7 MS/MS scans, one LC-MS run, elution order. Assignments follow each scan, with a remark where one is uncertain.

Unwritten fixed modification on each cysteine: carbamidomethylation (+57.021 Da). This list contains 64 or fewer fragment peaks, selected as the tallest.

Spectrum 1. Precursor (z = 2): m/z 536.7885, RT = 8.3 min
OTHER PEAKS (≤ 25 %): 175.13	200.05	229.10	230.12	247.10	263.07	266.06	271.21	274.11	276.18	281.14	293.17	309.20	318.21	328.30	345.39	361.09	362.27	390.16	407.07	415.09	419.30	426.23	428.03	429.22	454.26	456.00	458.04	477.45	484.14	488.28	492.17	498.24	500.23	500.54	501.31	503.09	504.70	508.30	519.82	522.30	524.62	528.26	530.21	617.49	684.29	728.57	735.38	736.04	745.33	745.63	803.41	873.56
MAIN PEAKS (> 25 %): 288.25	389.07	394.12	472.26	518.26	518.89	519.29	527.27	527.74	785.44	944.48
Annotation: 175.13 = y1 +R | 288.25 = y2 +L | 488.28 = y4 +AE | 617.49 = y5 +E | 309.20 = y5++ | 873.56 = y7 +QQ | 944.48 = y8 +A | 328.30 = b3 +KAQ | 785.44 = b7 | 271.21 = y2-NH3 | 527.74 = parent-H2O++
Rank 1: KAQQEAELR (90%)
Chemical formula: C44H77N15O16 | Theoretical neutral mass: 1071.5673 Da | Precursor neutral mass: 1071.562 Da | Order taken from the database: A6-E7

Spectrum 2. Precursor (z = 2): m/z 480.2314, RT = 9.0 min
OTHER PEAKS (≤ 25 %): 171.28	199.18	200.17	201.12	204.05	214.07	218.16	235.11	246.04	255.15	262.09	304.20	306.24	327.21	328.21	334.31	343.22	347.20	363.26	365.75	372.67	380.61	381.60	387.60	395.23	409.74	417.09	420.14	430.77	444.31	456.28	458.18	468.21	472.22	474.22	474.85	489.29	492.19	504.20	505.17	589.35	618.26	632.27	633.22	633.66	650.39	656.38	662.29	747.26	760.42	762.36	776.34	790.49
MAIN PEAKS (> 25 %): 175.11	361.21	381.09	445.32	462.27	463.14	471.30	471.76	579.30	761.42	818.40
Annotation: -
Rank 1: unassigned
Precursor neutral mass: 958.448 Da

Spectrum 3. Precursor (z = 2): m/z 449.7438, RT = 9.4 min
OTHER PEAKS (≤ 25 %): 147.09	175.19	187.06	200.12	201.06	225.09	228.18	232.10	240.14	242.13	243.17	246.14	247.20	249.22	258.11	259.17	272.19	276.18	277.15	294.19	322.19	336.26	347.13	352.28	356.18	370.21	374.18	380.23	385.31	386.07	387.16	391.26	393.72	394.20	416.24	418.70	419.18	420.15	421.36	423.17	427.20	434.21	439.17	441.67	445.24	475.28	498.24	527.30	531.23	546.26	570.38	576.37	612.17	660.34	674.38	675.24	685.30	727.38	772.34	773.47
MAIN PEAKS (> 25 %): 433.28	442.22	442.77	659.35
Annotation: -
Rank 1: no reliable match
Precursor neutral mass: 897.473 Da

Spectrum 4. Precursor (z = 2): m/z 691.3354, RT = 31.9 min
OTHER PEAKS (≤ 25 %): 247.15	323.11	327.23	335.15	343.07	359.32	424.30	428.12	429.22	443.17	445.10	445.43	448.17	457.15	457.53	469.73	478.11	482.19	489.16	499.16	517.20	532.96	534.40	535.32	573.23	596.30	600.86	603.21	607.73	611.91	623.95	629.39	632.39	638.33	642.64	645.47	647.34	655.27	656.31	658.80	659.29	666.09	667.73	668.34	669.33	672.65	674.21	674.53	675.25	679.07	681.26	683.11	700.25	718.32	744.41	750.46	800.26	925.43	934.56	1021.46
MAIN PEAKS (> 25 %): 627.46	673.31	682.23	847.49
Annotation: 457.15 = y4 | 750.46 = y7 +PPV | 847.49 = y8 +P | 424.30 = y8++ | 934.56 = y9 +S | 1021.46 = y10 +S | 448.17 = b5 | 535.32 = b6 +S | 632.39 = b7 +P | 925.43 = b10 +PPV | 517.20 = b6-H2O | 682.23 = parent-H2O++
Rank 1: ADSSSSPPPVPNAR (90%)
Chemical formula: C57H92N18O22 | Theoretical neutral mass: 1380.6634 Da | Precursor neutral mass: 1380.656 Da | Order taken from the database: A1-S4, P8-V10, P11-R14

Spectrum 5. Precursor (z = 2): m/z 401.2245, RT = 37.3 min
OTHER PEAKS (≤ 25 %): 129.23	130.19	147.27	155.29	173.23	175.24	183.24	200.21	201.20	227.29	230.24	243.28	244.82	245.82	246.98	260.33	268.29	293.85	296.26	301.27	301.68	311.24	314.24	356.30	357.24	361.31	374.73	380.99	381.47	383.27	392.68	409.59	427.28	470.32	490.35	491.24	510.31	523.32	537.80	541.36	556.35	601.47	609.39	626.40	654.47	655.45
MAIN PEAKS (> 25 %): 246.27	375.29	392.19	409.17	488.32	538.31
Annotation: 175.24 = y1 +R | 246.27 = y2 +A | 375.29 = y3 +E | 488.32 = y4 +L | 601.47 = y5 +L | 301.27 = y5++ | 201.20 = b2 +EA | 314.24 = b3 +L | 427.28 = b4 +L | 654.47 = y6-H2O | 183.24 = b2-H2O | 296.26 = b3-H2O | 538.31 = b5-H2O | 609.39 = b6-H2O | 392.19 = parent-H2O++
Rank 1: EALLEAR (85%)
Chemical formula: C34H60N10O12 | Theoretical neutral mass: 800.4392 Da | Precursor neutral mass: 800.434 Da | Order taken from the database: E1-A2

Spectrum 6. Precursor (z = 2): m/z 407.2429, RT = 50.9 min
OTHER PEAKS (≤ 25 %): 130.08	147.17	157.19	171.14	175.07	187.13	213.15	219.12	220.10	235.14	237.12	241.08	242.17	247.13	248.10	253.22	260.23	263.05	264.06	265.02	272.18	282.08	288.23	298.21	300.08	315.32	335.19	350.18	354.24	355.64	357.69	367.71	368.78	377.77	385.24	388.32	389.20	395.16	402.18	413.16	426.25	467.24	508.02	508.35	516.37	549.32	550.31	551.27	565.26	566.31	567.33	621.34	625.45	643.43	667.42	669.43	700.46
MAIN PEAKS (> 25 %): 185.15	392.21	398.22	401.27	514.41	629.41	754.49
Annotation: 147.17 = y1 +K | 315.32 = y3 +PA | 629.41 = y6 +KAD | 700.46 = y7 +A | 185.15 = b2 +LA | 667.42 = b7 | 130.08 = y1-NH3 | 298.21 = y3-NH3 | 157.19 = a2 | 398.22 = parent-H2O++
Rank 1: LAKADPAK (30%)
Precursor neutral mass: 812.471 Da

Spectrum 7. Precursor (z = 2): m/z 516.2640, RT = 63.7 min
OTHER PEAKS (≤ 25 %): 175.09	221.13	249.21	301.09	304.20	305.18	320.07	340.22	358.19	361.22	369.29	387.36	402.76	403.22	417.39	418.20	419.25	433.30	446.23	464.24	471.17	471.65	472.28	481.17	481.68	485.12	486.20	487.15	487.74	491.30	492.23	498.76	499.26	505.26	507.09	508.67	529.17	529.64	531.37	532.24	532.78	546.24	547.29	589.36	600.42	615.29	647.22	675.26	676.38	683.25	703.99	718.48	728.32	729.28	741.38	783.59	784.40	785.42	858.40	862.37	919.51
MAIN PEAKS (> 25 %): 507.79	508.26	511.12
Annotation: -
Rank 1: not identified
Precursor neutral mass: 1030.513 Da

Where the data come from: Species: Prymnesium parvum. Sample details: strain: 12B1; material: lyophilized cell pellet; extract: tryptic peptides (urea/SDS lysate). Cleaved with trypsin. The instrument in this experiment was Orbitrap Fusion; ions were fragmented by CID. Expect fragment mass errors of up to 0.5 m/z.